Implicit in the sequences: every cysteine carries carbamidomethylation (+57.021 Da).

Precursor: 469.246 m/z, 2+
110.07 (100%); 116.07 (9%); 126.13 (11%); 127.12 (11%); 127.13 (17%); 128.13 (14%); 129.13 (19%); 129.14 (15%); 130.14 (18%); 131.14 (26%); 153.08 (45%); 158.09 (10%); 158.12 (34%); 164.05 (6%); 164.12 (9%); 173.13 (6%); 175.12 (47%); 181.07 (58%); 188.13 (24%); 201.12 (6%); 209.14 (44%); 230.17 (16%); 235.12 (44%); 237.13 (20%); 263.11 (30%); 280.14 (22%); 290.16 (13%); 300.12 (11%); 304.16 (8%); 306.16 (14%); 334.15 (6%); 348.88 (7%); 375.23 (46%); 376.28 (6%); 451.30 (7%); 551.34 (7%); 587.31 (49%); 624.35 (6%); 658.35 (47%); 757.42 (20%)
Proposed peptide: [+43.0058]-HVAPDSIR (99%)
Modifications: carbamylation on the N-terminus; Share of listed intensity explained: 52%; Bond coverage: 5 of 7; Source protein: Nucleoside diphosphate kinase 6 (NME6, O75414); Taxon: Homo sapiens; Order not shown by the fragments: P4-D5, S6-I7
Interpreted peaks: 110.07 [imm H], 153.08 [a1], 158.09 [y1-NH3], 173.13 [SI-CO internal], 175.12 [y1], 181.07 [b1], 201.12 [SI internal], 280.14 [b2], 300.12 [PDS internal], 375.23 [y3], 587.31 [y5], 658.35 [y6], 757.42 [y7]

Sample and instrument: The sample is from Homo sapiens. Conditions of this sample: strain: U1810; material: lung cancer cell line cells; time: 32 h after transfection; method: TMT-10plex, HiRIEF, Q Exactive. Enzymatic digestion was performed using trypsin. Note that fragmentation was by HCD.